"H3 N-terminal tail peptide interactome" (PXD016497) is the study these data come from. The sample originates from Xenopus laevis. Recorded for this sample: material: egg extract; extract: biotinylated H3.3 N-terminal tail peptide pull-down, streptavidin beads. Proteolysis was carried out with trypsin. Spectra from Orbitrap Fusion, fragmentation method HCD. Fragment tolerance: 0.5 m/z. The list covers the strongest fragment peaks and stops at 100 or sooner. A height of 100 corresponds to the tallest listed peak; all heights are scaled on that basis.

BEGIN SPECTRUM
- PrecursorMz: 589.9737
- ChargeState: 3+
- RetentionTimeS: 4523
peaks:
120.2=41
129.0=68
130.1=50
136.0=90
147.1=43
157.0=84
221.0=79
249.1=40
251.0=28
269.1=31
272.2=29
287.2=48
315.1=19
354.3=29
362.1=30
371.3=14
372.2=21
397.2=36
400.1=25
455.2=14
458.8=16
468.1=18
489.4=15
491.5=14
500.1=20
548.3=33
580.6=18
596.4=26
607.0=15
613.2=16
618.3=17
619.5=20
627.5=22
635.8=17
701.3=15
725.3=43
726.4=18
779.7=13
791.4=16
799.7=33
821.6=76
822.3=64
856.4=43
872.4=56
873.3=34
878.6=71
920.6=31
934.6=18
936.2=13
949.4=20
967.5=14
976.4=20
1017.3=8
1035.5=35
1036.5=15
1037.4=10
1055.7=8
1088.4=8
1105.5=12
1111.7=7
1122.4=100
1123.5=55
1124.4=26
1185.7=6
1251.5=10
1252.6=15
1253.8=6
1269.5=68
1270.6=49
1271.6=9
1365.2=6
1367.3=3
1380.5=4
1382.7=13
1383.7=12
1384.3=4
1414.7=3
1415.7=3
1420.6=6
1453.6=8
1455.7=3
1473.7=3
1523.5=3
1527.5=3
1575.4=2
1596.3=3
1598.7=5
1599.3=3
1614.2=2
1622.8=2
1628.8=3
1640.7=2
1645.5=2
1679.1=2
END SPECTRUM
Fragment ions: 1122.4 y9 | 136.0 imm Y | 157.0 b2 | 129.0 a2 or y1-H2O | 1269.5 y10 | 872.4 y7 | 1123.5 y9 13C | 1270.6 y10 13C | 147.1 y1 | 725.3 y6 | 120.2 imm F | 397.2 y3 | 1035.5 y8 | 873.3 y7 13C | 596.4 y5 | 315.1 b4 | 468.1 y4 | 726.4 y6 13C | 618.3 a7 | 635.8 y10++ | 1036.5 y8 13C | 1382.7 y11 | 1105.5 y9-NH3 | 1383.7 y11 13C | 1251.5 y10-H2O | 1453.6 y12
Proposed sequence: VGASALFSYFEQAHIK, very strong
Theoretical neutral mass: 1766.8992 Da
Mass error: +0.1 ppm
Bonds covered: 12 of 15
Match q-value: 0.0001
Observed mass: 1766.899 Da
Residues the ladder does not order: V1-G2, A3-S4, H14-I15